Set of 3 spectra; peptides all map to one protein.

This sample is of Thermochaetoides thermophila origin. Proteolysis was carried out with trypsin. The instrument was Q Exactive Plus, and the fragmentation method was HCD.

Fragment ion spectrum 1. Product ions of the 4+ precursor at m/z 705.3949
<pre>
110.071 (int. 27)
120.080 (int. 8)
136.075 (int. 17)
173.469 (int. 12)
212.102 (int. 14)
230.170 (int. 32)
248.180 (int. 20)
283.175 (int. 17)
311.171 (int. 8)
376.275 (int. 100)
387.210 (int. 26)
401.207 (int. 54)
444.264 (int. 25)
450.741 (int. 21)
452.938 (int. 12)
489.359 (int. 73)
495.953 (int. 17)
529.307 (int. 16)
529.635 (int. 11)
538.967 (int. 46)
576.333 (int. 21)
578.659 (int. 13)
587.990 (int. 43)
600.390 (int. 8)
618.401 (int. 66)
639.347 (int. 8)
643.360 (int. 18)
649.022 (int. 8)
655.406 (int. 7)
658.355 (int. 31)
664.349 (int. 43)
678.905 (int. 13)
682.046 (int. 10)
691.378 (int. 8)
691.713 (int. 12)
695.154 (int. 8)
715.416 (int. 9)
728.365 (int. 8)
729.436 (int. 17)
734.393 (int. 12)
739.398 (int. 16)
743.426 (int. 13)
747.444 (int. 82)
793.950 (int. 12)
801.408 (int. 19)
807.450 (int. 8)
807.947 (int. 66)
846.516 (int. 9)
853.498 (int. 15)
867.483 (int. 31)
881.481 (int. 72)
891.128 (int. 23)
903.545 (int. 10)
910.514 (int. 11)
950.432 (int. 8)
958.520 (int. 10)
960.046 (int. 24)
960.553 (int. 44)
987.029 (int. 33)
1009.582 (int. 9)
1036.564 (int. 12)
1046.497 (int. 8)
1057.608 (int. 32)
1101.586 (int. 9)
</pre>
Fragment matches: 376.275 -> y1 +K(+229.16); 489.359 -> y2 +L; 618.401 -> y3 +E; 747.444 -> y4 +E; 846.516 -> y5 +V; 960.553 -> y7 +GG; 1057.608 -> y8 +P; 529.307 -> y8++; 910.514 -> y12++; 960.046 -> y13++ +V; 1009.582 -> y14++ +V; 444.264 -> b2 +(+229.16)-VD; 664.349 -> b4 +YG; 801.408 -> b5 +H; 401.207 -> b5++; 450.741 -> b6++ +V; 678.905 -> b8++ +VK(+229.16); 452.938 -> b8+++; 743.426 -> b9++ +E; 495.953 -> b9+++; 807.947 -> b10++ +E; 538.967 -> b10+++; 881.481 -> b11++ +F; 587.990 -> b11+++; 958.520 -> b13++ +PG; 639.347 -> b13+++; 987.029 -> b14++ +G; 658.355 -> b14+++; 1036.564 -> b15++ +V; 691.378 -> b15+++; 734.393 -> b16+++ +E; 600.390 -> y3-H2O; 729.436 -> y4-H2O; 212.102 -> internal PGG; 311.171 -> internal PGGV; 715.416 -> internal VK(+229.16)EE; 110.071 -> imm. H; 120.080 -> imm. F; 136.075 -> imm. Y; 230.170 -> intact tag; 691.713 -> b15+++ 13C
Suggested sequence: (+229.16)-VDYGHVVK(+229.16)EEFPGGVEELK(+229.16), 0.99

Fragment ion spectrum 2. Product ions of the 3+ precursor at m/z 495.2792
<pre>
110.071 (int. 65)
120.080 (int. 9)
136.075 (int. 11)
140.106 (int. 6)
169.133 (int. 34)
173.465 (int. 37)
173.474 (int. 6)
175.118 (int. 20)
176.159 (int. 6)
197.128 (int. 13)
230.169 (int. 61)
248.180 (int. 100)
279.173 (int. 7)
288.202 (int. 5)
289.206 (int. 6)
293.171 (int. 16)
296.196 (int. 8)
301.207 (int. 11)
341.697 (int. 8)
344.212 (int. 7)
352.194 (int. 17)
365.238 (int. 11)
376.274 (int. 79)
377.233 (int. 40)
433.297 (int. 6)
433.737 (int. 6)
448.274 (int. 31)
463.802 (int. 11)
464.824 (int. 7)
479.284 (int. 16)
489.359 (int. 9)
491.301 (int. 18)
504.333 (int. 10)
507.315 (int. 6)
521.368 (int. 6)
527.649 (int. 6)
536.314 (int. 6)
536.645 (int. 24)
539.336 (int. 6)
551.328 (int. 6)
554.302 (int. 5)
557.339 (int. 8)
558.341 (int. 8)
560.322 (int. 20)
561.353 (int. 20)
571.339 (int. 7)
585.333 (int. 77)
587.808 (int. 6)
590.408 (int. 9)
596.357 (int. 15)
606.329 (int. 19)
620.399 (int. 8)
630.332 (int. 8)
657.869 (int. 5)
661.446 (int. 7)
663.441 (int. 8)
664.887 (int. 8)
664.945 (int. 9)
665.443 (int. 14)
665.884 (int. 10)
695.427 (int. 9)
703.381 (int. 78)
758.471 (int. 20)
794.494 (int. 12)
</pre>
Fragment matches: 376.274 -> y1 +K(+229.16); 491.301 -> y2 +D; 606.329 -> y3 +D; 703.381 -> y4 +P; 352.194 -> y4++; 301.207 -> b1 +(+229.16)-A; 448.274 -> b2 +F; 585.333 -> b3 +H; 293.171 -> b3++; 341.697 -> b4++ +P; 557.339 -> a3; 110.071 -> imm. H; 120.080 -> imm. F; 230.169 -> intact tag
Suggested sequence: (+229.16)-AFHPVPDDK(+229.16), 0.99

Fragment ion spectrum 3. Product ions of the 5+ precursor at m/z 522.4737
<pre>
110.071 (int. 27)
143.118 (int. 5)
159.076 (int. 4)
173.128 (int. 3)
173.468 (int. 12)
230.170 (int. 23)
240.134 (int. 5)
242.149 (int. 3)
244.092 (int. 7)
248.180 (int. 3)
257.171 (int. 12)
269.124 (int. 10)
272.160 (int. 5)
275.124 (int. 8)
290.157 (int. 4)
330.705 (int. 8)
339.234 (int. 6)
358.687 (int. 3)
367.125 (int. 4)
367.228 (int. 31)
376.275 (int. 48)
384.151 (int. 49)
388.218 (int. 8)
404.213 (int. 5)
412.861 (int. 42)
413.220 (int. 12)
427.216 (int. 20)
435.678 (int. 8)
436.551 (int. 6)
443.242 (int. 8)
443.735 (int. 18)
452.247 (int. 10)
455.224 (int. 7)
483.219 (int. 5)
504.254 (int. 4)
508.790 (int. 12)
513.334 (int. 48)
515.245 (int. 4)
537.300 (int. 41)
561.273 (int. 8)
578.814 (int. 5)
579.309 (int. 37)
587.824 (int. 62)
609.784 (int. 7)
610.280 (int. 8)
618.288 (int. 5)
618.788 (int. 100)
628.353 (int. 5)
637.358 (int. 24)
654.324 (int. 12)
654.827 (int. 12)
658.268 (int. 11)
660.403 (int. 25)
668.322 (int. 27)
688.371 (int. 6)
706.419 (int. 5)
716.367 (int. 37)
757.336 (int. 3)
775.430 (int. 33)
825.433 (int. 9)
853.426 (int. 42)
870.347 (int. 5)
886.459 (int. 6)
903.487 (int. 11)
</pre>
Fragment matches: 376.275 -> y1 +K(+229.16); 513.334 -> y2 +H; 257.171 -> y2++; 660.403 -> y3 +F; 330.705 -> y3++; 775.430 -> y4 +D; 388.218 -> y4++; 903.487 -> y5 +Q; 452.247 -> y5++; 508.790 -> y6++ +L; 537.300 -> y7++ +G; 587.824 -> y8++ +T; 637.358 -> y9++ +V; 367.228 -> b1 +(+229.16)-H; 579.309 -> b3 +PD; 290.157 -> b3++; 716.367 -> b4 +H; 358.687 -> b4++; 853.426 -> b5 +H; 427.216 -> b5++; 504.254 -> b7++ +PG; 561.273 -> b8++ +N; 618.788 -> b9++ +D; 412.861 -> b9+++; 668.322 -> b10++ +V; 886.459 -> y5-NH3; 443.242 -> y5-H2O++; 443.735 -> y5-NH3++; 578.814 -> y8-H2O++; 628.353 -> y9-H2O++; 609.784 -> b9-H2O++; 610.280 -> b9-NH3++; 339.234 -> a1; 688.371 -> a4; 825.433 -> a5; 159.076 -> internal TG; 242.149 -> internal LQ; 244.092 -> internal QD; 269.124 -> internal PGN; 272.160 -> internal TGL; 275.124 -> internal HH; 384.151 -> internal PGND; 483.219 -> internal PGNDV; 110.071 -> imm. H; 230.170 -> intact tag
Suggested sequence: (+229.16)-HPDHHPGNDVVTGLQDFHK(+229.16), 0.99

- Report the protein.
  Phospholipase (CTHT_0038480, G0S8L2, Chaetomium thermophilum).

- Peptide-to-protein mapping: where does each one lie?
  HPDHHPGNDVVTGLQDFHK (181-199), AFHPVPDDK (762-770), VDYGHVVKEEFPGGVEELK (804-822).

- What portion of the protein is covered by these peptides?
  A total of 47 of 862 residues (5%).